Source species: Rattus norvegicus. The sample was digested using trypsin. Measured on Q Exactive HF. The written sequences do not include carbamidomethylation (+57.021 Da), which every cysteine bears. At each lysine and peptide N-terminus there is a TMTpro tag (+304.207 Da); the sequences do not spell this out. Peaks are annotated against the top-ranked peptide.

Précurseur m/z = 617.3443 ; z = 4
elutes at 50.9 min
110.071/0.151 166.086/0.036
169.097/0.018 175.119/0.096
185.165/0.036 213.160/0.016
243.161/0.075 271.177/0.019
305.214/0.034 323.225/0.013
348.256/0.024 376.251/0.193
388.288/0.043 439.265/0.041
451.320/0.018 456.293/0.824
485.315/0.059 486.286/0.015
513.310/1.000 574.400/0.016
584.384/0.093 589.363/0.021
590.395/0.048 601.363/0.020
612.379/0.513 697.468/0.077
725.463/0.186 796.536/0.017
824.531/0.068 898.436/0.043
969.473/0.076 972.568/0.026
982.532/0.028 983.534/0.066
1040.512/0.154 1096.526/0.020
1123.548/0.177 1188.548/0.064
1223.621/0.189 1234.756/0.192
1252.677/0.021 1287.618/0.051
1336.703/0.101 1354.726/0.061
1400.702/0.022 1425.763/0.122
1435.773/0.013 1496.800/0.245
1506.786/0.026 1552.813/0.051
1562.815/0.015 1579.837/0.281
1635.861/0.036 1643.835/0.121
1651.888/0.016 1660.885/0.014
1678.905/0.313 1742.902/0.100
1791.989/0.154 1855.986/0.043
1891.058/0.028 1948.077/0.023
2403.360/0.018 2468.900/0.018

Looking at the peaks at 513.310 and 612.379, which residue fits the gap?
The spacing comes out at 99.069. That corresponds to valine (V), residue mass 99.068.

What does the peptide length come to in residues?
20 residues in total.

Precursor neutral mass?
2465.348 Da, found by subtracting 1.00728 from the m/z and multiplying the difference by 4.

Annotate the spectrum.
175.119 -> y1 +R; 456.293 -> y4 +PAL; 982.532 -> y9; 1252.677 -> y11 +NR; 376.251 -> b1 +A; 513.310 -> b2 +H; 612.379 -> b3 +V; 725.463 -> b4 +I; 824.531 -> b5 +V; 486.286 -> b6²⁺ +M(+15.99); 271.177 -> y2-NH3; 439.265 -> y4-NH3; 1336.703 -> y12-NH3; 1678.905 -> b13-NH3; 348.256 -> a1; 485.315 -> a2; 584.384 -> a3; 697.468 -> a4; 796.536 -> a5; 169.097 -> int(PA); 185.165 -> int(VI-CO); 213.160 -> int(VI); 110.071 -> imm H; 305.214 -> whole tag

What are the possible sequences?
AHVIVM(+15.99)AATNRPNSIDPALR (very strong)

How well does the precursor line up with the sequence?
The error is -0.7 ppm, given a calculated m/z of 617.3447.

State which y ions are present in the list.
y1, y4, y9 and y11.

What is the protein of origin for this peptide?
Transitional endoplasmic reticulum ATPase (Vcp, P46462), residues 339 to 358.